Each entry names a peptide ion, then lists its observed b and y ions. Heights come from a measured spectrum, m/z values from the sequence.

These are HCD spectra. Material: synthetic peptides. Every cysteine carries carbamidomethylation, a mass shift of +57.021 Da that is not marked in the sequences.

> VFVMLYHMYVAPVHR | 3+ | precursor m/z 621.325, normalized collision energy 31
175.119 155 y1
247.144 883 b2
254.653 100 y4^2
290.172 36 y5^2
312.178 45 y2
346.213 108 b3
411.246 36 y3
508.299 579 y4
555.287 400 y9^2
579.336 502 y5
636.819 235 y10^2
678.405 366 y6
693.361 300 y11^2
726.364 30 b12^2
758.881 524 y12^2
808.415 999 y13^2
841.468 693 y7
881.950 315 y14^2
972.508 625 y8
1021.500 38 b8
1109.567 289 y9
1184.563 82 b9
1272.631 54 y10

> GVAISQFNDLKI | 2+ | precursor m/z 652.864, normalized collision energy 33
132.102 24 y1
157.097 543 b2
228.134 999 b3
260.197 250 y2
341.218 57 b4
373.281 106 y3
375.213 4 y6^2
428.250 23 b5
439.243 7 y7^2
482.759 16 y8^2
488.308 58 y4
539.301 13 y9^2
556.309 5 b6
602.351 83 y5
703.377 5 b7
749.419 169 y6
877.478 77 y7
932.447 11 b9
964.510 608 y8
1045.531 6 b10
1077.594 118 y9
1148.631 121 y10

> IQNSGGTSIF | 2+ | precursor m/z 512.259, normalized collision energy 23
166.086 999 y1
242.150 33 b2
279.170 103 y2
745.348 197 b8
782.368 244 y8
858.432 268 b9

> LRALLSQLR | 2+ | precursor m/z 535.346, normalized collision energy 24
175.119 559 y1
270.192 530 b2
288.203 135 y2
503.294 169 y4
616.378 168 y5
782.488 486 b7
800.499 934 y7
895.572 999 b8

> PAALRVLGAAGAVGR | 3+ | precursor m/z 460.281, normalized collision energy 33
166.108 3 y3^2
169.097 90 b2
175.119 45 y1
201.627 4 y4^2
232.140 24 y2
240.134 27 b3
255.163 32 b5^2
265.656 8 y6^2
304.698 28 b6^2
331.209 41 y3
361.240 21 b7^2
389.750 29 b8^2
402.246 36 y4
425.269 29 b9^2
459.267 158 y5
460.787 14 b10^2
489.298 10 b11^2
509.319 15 b5
513.812 20 y11^2
530.305 85 y6
570.354 88 y12^2
601.342 28 y7
605.873 614 y13^2
608.388 20 b6
641.391 999 y14^2
658.363 101 y8
721.472 12 b7
771.447 28 y9
778.493 36 b8
849.531 40 b9
870.516 26 y10
920.568 5 b10
977.589 10 b11
1048.626 5 b12

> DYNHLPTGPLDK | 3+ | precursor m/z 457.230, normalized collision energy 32
147.113 677 y1
236.642 402 y4^2
262.140 771 y2
265.153 120 y5^2
279.098 56 b2
364.203 202 y7^2
375.224 314 y3
472.277 638 y4
529.298 930 y5
530.199 623 b4
546.296 56 y10^2
630.346 550 y6
643.283 624 b5
727.398 999 y7
840.483 178 y8

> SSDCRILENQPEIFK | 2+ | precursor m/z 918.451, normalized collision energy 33
147.113 348 y1
294.181 888 y2
407.265 234 y3
481.224 26 b8^2
536.308 30 y4
538.245 121 b9^2
602.275 330 b10^2
606.230 157 b5
633.361 534 y5
650.801 85 b11^2
715.322 175 b12^2
719.314 152 b6
761.419 28 y6
771.865 47 b13^2
773.906 691 y12^2
831.419 29 y13^2
832.398 327 b7
845.399 40 b14^2
875.462 79 y7
961.441 430 b8
1004.505 85 y8
1075.484 319 b9
1117.589 37 y9
1203.542 999 b10
1230.673 65 y10
1429.638 763 b12
1542.722 304 b13
1661.832 62 y13
1689.790 114 b14

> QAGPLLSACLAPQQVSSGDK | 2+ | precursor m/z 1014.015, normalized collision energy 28
147.113 13 y1
200.103 41 b2
319.161 43 y3
406.193 82 y4
467.261 53 b5
493.225 247 y5
580.345 121 b6
592.294 87 y6
667.377 44 b7
720.352 56 y7
738.414 57 b8
885.956 105 y17^2
898.445 23 b9
914.467 161 y18^2
945.464 999 y9
1011.529 50 b10
1016.501 402 y10
1082.566 118 b11
1129.585 144 y11
1289.615 242 y12
1360.653 212 y13
1447.685 483 y14
1560.769 73 y15

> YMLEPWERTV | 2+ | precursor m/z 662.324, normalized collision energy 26
219.134 17 y2
295.111 416 b2
375.235 18 y3
394.208 153 y6^2
408.195 163 b3
458.730 14 y7^2
504.278 17 y4
515.272 18 y8^2
537.238 134 b4
580.792 12 y9^2
690.357 27 y5
787.410 999 y6
916.452 229 y7
1029.536 463 y8
1160.577 53 y9

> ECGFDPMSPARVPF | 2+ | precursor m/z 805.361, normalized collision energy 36
166.086 6 y1
263.139 247 y2
290.081 107 b2
347.102 72 b3
362.207 14 y3
494.170 7 b4
501.265 17 y9^2
518.309 44 y4
589.346 25 y5
609.197 11 b5
686.398 324 y6
773.430 227 y7
904.471 79 y8
924.323 7 b8
1001.524 999 y9
1116.551 70 y10
1248.514 28 b11
1263.619 13 y11
1320.641 78 y12
1347.582 4 b12

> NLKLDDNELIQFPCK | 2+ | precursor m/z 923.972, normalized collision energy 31
147.113 30 y1
228.134 158 b2
307.143 163 y2
356.229 46 b3
404.196 999 y3
469.313 189 b4
528.272 17 b9^2
551.265 371 y4
584.340 65 b5
679.323 190 y5
699.367 53 b6
792.407 86 y6
810.409 191 y13^2
813.410 40 b7
866.951 15 y14^2
905.491 86 y7
942.453 71 b8
1034.534 27 y8
1055.537 72 b9
1148.577 98 y9
1168.621 54 b10
1263.604 66 y10
1296.679 63 b11
1378.631 198 y11
1443.748 53 b12
1491.715 192 y12
1619.810 47 y13

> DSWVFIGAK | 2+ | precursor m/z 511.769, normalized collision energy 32
147.113 112 y1
203.066 163 b2
218.150 90 y2
268.166 2 y5^2
275.171 521 y3
317.700 4 y6^2
388.255 358 y4
389.146 137 b3
410.739 36 y7^2
488.214 35 b4
535.324 957 y5
634.392 999 y6
820.472 262 y7
907.504 8 y8

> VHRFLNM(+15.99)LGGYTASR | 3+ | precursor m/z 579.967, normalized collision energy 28
175.119 46 y1
217.622 3 y4^2
237.135 113 b2
262.151 20 y2
270.656 5 b4^2
299.153 18 y5^2
327.198 25 b5^2
333.188 52 y3
356.175 4 y7^2
384.219 273 b6^2
393.236 46 b3
412.717 19 y8^2
434.236 171 y4
457.737 999 b7^2
486.234 22 y9^2
514.279 222 b8^2
540.304 27 b4
542.790 141 b9^2
571.300 112 b10^2
597.299 81 y5
652.832 19 b11^2
653.388 68 b5
654.321 253 y6
703.356 7 b12^2
711.342 835 y7
738.874 4 b13^2
751.383 174 y13^2
767.431 93 b6
819.912 43 y14^2
824.426 164 y8
914.466 62 b7
971.461 10 y9
1027.551 8 b8
1085.504 6 y10
1141.594 8 b10

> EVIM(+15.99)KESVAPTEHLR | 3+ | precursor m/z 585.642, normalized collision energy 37
175.119 293 y1
229.118 440 b2
288.203 23 y2
342.202 19 b3
376.706 177 y6^2
425.262 104 y3
554.305 119 y4
633.844 26 y11^2
655.352 999 y5
752.405 569 y6
763.903 131 y13^2
823.442 171 y7
833.407 43 b7
1009.543 46 y9
1138.585 46 y10